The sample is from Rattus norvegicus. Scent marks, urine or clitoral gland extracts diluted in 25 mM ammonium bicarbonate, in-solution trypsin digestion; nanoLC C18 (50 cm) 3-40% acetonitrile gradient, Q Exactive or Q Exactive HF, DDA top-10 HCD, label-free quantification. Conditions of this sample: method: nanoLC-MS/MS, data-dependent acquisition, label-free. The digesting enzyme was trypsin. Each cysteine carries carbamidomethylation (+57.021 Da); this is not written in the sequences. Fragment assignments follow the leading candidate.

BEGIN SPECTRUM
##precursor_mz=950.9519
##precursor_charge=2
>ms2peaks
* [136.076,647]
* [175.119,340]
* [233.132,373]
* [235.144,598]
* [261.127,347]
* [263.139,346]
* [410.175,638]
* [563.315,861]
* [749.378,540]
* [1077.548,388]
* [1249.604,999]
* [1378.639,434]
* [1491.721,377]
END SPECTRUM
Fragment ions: y1 = 175.119, y5 = 563.315, y7 = 749.378, y10 = 1077.548, y12 = 1249.604, y13 = 1378.639, y14 = 1491.721, b2 = 263.139, b3 = 410.175, a2 = 235.144, internal-M(ox)L-CO = 233.132, internal-M(ox)L = 261.127, immonium Y = 136.076
Candidate sequences:
  VYM(ox)LEGDTQVADVTTSR | 99%
Mods: oxidation on M3
Molecular formula: C79H129N21O31S
Calculated monoisotopic mass: 1899.8884 Da
Precursor mass error: +0.4 ppm
Matched intensity: 100%
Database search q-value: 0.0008
Taxon: Rattus norvegicus
Neutral mass: 1899.889 Da
Stretches of unproven order: V1-Y2, G6-D7, T8-V10, A11-D12, V13-S16